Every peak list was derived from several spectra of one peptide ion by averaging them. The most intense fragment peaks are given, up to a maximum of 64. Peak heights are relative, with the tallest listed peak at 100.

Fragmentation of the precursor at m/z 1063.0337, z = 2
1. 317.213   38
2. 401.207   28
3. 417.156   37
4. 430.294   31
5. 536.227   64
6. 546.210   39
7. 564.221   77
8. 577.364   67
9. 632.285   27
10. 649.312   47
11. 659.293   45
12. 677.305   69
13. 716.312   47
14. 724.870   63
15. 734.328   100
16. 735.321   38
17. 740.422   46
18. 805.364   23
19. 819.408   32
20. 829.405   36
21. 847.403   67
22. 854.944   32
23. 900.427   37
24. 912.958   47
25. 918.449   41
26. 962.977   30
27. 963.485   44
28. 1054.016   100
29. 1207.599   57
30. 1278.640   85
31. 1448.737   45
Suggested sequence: EATDFLGLASQDHYFIGLK
Estimated confidence: 0.99
Modifications: none
Elemental formula: C98H145N23O30
Calculated monoisotopic mass: 2124.0528 Da
Residues the ladder does not order: E1-A2, T3-D4, S10-H13, G17-K19
Annotated peaks: 317.213 y3, 430.294 y4, 577.364 y5, 740.422 y6, 1207.599 y10, 1278.640 y11, 1448.737 y13, 724.870 y13^2, 854.944 y15^2, 962.977 y17^2, 417.156 b4, 564.221 b5, 677.305 b6, 734.328 b7, 847.403 b8, 918.449 b9, 546.210 b5-18, 659.293 b6-18, 716.312 b7-18, 829.405 b8-18, 900.427 b9-18, 536.227 a5, 649.312 a6, 819.408 a8, 1054.016 parent-18^2, 735.321 b7 isotope, 963.485 y17^2 isotope

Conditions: Species of origin: Zea mays. Method used for fragmentation: CID.